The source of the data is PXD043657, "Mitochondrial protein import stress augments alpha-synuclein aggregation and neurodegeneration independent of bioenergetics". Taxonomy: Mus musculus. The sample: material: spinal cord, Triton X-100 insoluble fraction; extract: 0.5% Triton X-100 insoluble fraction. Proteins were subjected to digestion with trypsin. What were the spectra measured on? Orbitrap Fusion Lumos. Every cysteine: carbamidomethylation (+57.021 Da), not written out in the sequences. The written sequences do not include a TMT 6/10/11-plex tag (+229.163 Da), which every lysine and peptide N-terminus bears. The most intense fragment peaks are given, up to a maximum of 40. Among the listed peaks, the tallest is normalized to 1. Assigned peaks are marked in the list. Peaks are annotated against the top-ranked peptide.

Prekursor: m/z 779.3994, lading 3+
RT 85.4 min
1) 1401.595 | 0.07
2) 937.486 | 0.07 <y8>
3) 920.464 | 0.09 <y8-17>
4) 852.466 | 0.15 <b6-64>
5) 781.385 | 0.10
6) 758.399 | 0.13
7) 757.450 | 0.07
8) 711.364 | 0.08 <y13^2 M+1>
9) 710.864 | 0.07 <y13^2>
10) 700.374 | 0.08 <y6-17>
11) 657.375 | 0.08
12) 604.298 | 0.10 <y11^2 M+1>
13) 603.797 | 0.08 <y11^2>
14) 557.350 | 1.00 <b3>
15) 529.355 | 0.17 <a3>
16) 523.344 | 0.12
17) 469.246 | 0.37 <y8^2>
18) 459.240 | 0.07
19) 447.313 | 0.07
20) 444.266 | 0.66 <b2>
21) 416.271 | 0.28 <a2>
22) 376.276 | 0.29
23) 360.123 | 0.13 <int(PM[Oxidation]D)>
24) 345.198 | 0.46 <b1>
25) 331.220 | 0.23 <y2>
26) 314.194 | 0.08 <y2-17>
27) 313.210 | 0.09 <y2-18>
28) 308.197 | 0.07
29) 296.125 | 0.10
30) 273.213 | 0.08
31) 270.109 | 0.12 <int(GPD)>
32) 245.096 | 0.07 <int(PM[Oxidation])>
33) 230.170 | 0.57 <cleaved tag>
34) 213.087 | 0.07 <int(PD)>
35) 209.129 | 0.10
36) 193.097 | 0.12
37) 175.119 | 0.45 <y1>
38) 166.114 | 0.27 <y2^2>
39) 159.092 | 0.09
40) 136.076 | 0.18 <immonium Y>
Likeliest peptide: DVIPM[Oxidation]DTLGPDGYATVDRR (90%)
Modifications: oxidation on M5 | Formula: C97[13C]4H163N26[15N]O34S | Calculated monoisotopic mass: 2335.1681 Da | Error: +3.5 ppm | Explained intensity: 79% | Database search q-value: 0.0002 | Protein: Splicing regulator ARVCF (Arvcf, P98203) | Position in protein: 889-907 | Taxon: Mus musculus | Neutral mass: 2335.176 Da